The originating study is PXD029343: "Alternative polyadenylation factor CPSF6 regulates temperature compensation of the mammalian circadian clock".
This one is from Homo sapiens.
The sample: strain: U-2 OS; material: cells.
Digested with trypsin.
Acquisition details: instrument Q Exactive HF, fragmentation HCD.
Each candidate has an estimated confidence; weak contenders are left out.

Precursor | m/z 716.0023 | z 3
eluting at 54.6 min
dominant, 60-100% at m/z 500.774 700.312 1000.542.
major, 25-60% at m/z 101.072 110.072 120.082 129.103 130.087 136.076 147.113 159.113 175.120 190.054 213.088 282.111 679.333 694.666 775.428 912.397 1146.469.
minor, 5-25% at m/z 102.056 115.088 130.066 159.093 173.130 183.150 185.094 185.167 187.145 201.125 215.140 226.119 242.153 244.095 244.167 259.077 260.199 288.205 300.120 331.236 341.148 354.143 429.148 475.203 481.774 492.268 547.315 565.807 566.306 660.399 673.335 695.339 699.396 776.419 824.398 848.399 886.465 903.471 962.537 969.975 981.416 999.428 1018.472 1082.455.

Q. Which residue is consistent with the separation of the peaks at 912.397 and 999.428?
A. The interval measures 87.031 and matches serine (S), residue mass 87.032.

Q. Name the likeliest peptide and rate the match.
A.
- (+42.01)-M(+15.99)ERPQPDSM(+15.99)PQDLSEALK (0.99)

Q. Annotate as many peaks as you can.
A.
1000.542 y9
700.312 b5
500.774 y9(2+)
147.113 y1
129.103 y1-H2O
130.087 y1-NH3
912.397 b7
190.054 b1
775.428 y7
101.072 Q immonium
282.111 int PDS-H2O
1146.469 b9
981.416 b8-H2O
999.428 b8
341.148 int QPD
102.056 E immonium
969.975 y17-H2O(2+)
848.399 b7-CH4SO
300.120 int PDS
260.199 y2
547.315 y5
660.399 y6
475.203 b3
331.236 y3
886.465 y8-NH3

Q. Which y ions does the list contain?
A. y1, y2, y3, y5, y6, y7 and y9.